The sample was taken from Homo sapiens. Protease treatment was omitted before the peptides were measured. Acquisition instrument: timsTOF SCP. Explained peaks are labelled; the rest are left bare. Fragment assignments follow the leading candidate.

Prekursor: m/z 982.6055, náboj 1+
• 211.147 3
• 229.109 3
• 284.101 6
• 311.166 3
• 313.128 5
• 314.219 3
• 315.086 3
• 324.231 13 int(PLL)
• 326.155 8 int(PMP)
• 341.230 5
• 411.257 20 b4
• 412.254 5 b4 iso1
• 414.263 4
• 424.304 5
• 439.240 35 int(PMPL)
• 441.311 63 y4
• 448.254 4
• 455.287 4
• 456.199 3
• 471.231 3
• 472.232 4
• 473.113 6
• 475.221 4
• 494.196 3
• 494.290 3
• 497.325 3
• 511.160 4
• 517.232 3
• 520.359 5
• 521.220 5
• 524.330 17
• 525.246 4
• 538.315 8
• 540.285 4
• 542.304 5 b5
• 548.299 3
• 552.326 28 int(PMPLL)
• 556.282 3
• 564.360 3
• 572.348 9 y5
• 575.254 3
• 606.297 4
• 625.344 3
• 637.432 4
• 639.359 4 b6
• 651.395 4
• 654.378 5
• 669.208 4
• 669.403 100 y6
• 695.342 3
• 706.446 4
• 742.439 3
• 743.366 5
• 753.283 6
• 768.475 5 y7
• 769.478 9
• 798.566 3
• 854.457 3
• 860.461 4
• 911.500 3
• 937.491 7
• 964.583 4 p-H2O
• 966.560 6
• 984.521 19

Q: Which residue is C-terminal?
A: Valine, i.e. V.

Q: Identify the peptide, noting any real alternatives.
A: TLVPMPLLV [99%]

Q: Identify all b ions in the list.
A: b4, b5 and b6.

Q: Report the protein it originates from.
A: Rho guanine nucleotide exchange factor 38 (ARHGEF38, Q9NXL2), residues 512 to 520.

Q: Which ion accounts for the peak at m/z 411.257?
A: What appears at m/z 411.257 is b4, namely the first 4 residues (TLVP), charge 1+.